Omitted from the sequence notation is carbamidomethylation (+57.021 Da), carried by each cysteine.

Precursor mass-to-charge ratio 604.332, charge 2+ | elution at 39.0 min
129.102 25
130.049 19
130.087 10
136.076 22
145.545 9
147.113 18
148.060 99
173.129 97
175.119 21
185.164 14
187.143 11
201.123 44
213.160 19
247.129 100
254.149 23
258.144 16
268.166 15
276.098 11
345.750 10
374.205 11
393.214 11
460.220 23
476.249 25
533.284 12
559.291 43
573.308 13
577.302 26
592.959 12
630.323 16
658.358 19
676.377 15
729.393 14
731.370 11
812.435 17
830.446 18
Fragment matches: {"148.060": "y1", "247.129": "y2", "201.123": "b2", "258.144": "b3", "577.302": "b6", "130.049": "y1-H2O", "460.220": "b5-H2O", "559.291": "b6-H2O", "658.358": "b7-H2O", "729.393": "b8-H2O", "830.446": "b9-H2O", "173.129": "a2", "185.164": "int IV-CO", "213.160": "int IV", "136.076": "imm Y"}
Top candidate: TVGYGVVATIVE [confident, 99%]
Calculated mass: 1206.6496 Da
Bonds covered: 5 of 11
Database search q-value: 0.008
Precursor neutral mass: 1206.649 Da

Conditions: Cleaved with trypsin. The instrument in this experiment was Q Exactive HF; ions were fragmented by HCD.